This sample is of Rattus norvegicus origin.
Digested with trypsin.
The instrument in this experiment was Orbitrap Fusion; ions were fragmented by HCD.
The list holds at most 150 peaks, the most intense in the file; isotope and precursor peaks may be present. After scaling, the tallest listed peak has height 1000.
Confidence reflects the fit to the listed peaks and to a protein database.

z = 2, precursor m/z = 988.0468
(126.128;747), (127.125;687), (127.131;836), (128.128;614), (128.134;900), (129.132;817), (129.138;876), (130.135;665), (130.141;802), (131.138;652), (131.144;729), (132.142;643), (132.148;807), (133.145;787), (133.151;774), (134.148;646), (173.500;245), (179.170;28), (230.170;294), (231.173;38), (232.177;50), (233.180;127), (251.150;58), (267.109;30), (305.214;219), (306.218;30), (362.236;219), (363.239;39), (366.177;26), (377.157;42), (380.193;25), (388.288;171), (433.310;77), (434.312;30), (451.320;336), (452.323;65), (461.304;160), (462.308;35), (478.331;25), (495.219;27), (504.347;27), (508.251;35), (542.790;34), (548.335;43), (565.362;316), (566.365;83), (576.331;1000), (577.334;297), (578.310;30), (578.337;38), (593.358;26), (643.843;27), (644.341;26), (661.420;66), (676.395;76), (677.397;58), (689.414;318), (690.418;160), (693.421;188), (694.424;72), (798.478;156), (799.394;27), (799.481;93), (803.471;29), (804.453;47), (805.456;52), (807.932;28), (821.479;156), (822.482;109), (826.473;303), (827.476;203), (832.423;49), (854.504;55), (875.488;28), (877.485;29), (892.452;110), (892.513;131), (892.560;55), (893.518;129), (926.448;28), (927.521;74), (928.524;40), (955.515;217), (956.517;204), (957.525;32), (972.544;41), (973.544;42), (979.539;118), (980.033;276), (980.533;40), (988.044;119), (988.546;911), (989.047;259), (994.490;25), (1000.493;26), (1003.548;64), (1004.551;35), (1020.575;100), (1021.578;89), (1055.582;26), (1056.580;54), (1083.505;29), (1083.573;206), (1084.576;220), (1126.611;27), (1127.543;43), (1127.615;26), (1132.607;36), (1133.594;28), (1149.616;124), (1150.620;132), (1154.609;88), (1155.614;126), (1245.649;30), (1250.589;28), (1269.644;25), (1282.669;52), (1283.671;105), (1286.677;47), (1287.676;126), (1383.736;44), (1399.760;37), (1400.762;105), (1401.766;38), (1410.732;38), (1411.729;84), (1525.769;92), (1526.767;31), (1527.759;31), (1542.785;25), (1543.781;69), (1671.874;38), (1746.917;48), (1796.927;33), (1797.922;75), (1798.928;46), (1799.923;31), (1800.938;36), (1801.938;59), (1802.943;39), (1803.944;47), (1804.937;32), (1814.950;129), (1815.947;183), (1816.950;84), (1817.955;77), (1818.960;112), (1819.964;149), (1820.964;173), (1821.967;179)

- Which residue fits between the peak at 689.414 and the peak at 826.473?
  Difference 137.059, in line with histidine (H) (residue mass 137.059).

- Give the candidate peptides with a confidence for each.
  (+304.21)-GVDLHEQAQQNK(+304.21), probability 0.99

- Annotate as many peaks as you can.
  126.128 tag reporter | 127.125 tag reporter | 127.131 tag reporter | 128.128 tag reporter | 128.134 tag reporter | 129.132 tag reporter | 129.138 tag reporter | 130.135 tag reporter | 130.141 tag reporter | 131.138 tag reporter | 131.144 tag reporter | 132.142 tag reporter | 132.148 tag reporter | 133.145 tag reporter | 133.151 tag reporter | 134.148 tag reporter | 251.150 internal-LH | 267.109 internal-HE | 305.214 intact tag | 306.218 intact tag iso1 | 362.236 b1 | 363.239 b1 iso1 | 366.177 internal-DLH | 380.193 internal-LHE | 433.310 a2 | 434.312 a2 iso1 | 451.320 y1 | 452.323 y1 iso1 | 461.304 b2 | 462.308 b2 iso1 | 495.219 internal-DLHE | 508.251 internal-LHEQ | 548.335 a3 | 565.362 y2 | 566.365 y2 iso1 | 576.331 b3 | 577.334 b3 iso1 | 578.337 b3 iso2 | 643.843 y8^2 | 644.341 y8^2 iso1 | 661.420 a4 | 676.395 y3-17 | 677.397 y3-17 iso1 | 689.414 b4 | 690.418 b4 iso1 | 693.421 y3 | 694.424 y3 iso1 | 798.478 a5 | 799.481 a5 iso1 | 803.471 y4-18 | 804.453 y4-17 | 821.479 y4 | 822.482 y4 iso1 | 826.473 b5 | 827.476 b5 iso1 | 875.488 y5-17 | 892.513 y5 | 893.518 y5 iso1 | 927.521 a6 | 928.524 a6 iso1 | 955.515 b6 | 956.517 b6 iso1 | 957.525 b6 iso2 | 979.539 parent-17^2 | 988.044 parent^2 | 1003.548 y6-17 | 1004.551 y6-17 iso1 | 1020.575 y6 | 1021.578 y6 iso1 | 1055.582 a7 | 1083.573 b7 | 1084.576 b7 iso1 | 1126.611 a8 | 1127.615 a8 iso1 | 1149.616 y7 | 1150.620 y7 iso1 | 1154.609 b8 | 1269.644 y8-17 | 1282.669 b9 | 1286.677 y8 | 1399.760 y9 | 1410.732 b10

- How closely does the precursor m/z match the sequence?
  Against the calculated m/z of 988.0463, the error is +0.5 ppm.

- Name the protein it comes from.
  small monomeric GTPase (Rab5b, F7F3T1), residues 198 to 209.

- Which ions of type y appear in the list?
  y1, y2, y3, y4, y5, y6, y7, y8 and y9.